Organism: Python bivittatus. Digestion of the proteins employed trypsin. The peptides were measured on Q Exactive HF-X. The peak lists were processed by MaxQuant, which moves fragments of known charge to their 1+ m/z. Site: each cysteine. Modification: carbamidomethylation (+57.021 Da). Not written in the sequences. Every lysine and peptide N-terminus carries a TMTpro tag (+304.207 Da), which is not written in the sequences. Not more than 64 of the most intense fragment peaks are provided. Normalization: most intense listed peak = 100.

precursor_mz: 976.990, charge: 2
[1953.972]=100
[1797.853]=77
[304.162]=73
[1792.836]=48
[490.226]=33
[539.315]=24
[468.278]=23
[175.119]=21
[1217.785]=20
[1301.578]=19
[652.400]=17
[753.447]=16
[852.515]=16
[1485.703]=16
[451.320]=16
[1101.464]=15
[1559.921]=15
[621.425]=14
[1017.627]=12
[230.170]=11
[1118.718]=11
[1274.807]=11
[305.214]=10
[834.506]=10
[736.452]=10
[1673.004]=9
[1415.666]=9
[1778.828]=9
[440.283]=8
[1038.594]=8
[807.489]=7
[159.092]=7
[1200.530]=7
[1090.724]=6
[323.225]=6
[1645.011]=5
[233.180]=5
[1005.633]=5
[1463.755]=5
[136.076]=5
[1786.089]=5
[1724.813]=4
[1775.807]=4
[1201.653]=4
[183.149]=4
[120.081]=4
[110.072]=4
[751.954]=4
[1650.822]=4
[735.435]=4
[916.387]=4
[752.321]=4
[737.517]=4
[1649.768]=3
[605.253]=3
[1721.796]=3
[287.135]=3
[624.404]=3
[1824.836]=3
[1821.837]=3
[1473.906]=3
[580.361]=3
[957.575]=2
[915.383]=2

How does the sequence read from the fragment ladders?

The neutral mass calculated from the precursor m/z 976.990 and charge 2+ is 1951.965 Da.

We read the y series from the C-terminus, starting from water plus a proton (19.018):
y1 175.119: +156.101 = R
y2 304.162: +129.043 = E
y? 490.226: +186.064 = possibly W, or A + D, or E + G (order not shown)
y? 605.253: +115.027 = D
y? 752.321: +147.068 = F
y? 915.383: +163.062 = Y
y? 1101.464: +186.081 = W
y? 1200.530: +99.066 = V
y? 1301.578: +101.048 = T
y? 1485.703: +184.125 = possibly A + L/I (order not shown)
The last y ion falls 467.27 short of MH+, which corresponds to Y with the terminal +304.21

Reading from the N-terminal end, the b series starts at a proton (1.007):
b1 468.278: +467.271 = Y with the terminal +304.21
b2 539.315: +71.037 = A
b3 652.400: +113.085 = L/I
b4 753.447: +101.047 = T
b5 852.515: +99.068 = V
b6 1038.594: +186.079 = W
b7 1201.653: +163.059 = Y
b9 1463.755: +262.102 = possibly D + F (order not shown)

Combined: YALTVWYFD[gap 186.064]ER. These steps give only the mass of each gap. L = Leu or Ile.

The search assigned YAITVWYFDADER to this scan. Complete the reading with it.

Gap 186.064 -> AD (186.064)
The peptide's calculated mass is 1951.964 Da.

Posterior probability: 99%
Assignments: 120.081 is Imm-F | 136.076 is Imm-Y | 159.092 is Imm-W | 175.119 is y1 | 287.135 is y2-17 | 304.162 is y2 | 305.214 is tag ion | 440.283 is a1 | 468.278 is b1 | 490.226 is y4 | 539.315 is b2 | 605.253 is y5 | 624.404 is a3 | 652.400 is b3 | 735.435 is b4-18 | 752.321 is y6 | 753.447 is b4 | 834.506 is b5-18 | 852.515 is b5 | 915.383 is y7 | 1038.594 is b6 | 1101.464 is y8 | 1200.530 is y9 | 1201.653 is b7 | 1301.578 is y10 | 1463.755 is b9 | 1485.703 is y12